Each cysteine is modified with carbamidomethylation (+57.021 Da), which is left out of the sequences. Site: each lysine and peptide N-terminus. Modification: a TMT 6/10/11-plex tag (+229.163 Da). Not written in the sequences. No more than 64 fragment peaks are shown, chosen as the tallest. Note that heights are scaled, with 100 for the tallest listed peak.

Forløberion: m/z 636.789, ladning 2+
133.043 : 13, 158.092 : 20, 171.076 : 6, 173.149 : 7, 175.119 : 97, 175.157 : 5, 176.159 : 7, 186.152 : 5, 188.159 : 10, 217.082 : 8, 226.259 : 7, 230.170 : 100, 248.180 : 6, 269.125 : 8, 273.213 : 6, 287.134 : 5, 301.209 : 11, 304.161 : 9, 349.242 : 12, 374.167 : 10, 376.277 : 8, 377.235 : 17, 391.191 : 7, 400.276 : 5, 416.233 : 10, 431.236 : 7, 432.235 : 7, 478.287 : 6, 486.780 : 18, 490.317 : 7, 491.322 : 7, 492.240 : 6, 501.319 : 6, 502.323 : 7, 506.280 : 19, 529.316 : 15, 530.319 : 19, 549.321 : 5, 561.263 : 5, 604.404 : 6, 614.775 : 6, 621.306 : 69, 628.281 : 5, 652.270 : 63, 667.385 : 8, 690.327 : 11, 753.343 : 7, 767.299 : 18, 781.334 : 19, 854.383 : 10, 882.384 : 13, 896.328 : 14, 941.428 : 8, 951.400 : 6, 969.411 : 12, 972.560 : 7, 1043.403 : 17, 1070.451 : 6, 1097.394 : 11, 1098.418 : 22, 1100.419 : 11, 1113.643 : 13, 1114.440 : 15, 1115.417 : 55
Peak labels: 133.04 (Imm-C(cam)) | 158.09 (y1-NH3+) | 175.12 (y1+) | 217.08 (internal SE) | 230.17 (tag ion) | 287.13 (y2-NH3+) | 304.16 (y2+) | 349.24 (a1+) | 374.17 (y3-NH3+) | 377.24 (b1+) | 391.19 (y3+) | 478.29 (a2+) | 492.24 (y4+) | 506.28 (b2+) | 621.31 (b3+) | 628.28 (p-NH3++) | 652.27 (y5+) | 753.34 (a4+) | 767.30 (y6+) | 781.33 (b4+) | 882.38 (b5+) | 941.43 (a6+) | 951.40 (b6-H2O+) | 969.41 (b6+)
First choice: FEDCTSER (0.99)
PTMs: only the fixed ones | Formula: C49[13C]4H82N13[15N]O20S | Monoisotopic mass: 1271.5655 Da | Cleavages seen: 7 of 7 | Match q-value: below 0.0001 | From protein: Pre-mRNA-splicing factor ATP-dependent RNA helicase DHX16 (DHX16, O60231) | Location: 483-490 | Protein's organism: Homo sapiens | Observed mass: 1271.563 Da

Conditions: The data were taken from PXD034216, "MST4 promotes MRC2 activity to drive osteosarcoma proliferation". Organism(s): Homo sapiens. Sample conditions: strain: SaOS-2; material: osteosarcoma cells; tmt mix: MST4 overexpression and empty vector control, three replicates each. Proteolysis was carried out with trypsin. Acquisition details: instrument Orbitrap Fusion, fragmentation HCD.